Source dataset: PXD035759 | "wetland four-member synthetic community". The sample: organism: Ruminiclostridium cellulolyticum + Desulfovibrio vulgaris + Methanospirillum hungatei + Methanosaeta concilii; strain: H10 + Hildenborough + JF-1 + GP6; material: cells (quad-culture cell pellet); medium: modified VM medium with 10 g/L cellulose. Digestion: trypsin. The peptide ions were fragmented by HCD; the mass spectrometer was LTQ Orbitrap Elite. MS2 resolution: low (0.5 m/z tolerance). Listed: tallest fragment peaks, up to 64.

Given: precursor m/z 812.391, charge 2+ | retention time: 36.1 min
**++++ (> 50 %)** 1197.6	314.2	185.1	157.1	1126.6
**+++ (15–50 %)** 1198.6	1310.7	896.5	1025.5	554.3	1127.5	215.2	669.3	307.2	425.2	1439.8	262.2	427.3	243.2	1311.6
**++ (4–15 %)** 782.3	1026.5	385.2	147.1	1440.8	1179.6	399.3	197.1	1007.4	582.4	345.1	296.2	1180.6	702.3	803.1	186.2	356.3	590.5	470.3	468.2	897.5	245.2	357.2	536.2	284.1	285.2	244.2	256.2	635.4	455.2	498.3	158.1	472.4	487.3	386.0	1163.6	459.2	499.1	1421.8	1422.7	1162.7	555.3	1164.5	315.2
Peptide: AIEIATENLDEYN(deam)K
Confidence: confident, 99%
Next best: n/a
Calculated mass: 1622.7675 Da
Bonds covered: 12 of 13
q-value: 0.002
Protein match: Cysteine desulfurase IscS (iscS, B8I3D7)
Organism: Ruminiclostridium cellulolyticum
Measured neutral mass: 1622.767 Da
Order not shown by the fragments: A1-I2
Labelled peaks:
y10 1197.6
b3 314.2
b2 185.1
a2 157.1
y9 1126.6
y10 isotope 1198.6
y11 1310.7
y7 896.5
y8 1025.5
y4 554.3
y9 isotope 1127.5
y5 669.3
y3 425.2
y12 1439.8
y2 262.2
b4 427.3
y11 isotope 1311.6
y6 782.3
y8 isotope 1026.5
y1 147.1
y12 isotope 1440.8
y10-H2O 1179.6
a4 399.3
y8-H2O 1007.4
b6-NH3 582.4
b3-H2O 296.2
y10-H2O++ 590.5
a5 470.3
y7 isotope 897.5
y2-NH3 245.2
y4-H2O 536.2
b5 498.3
y12-H2O 1421.8
y4 isotope 555.3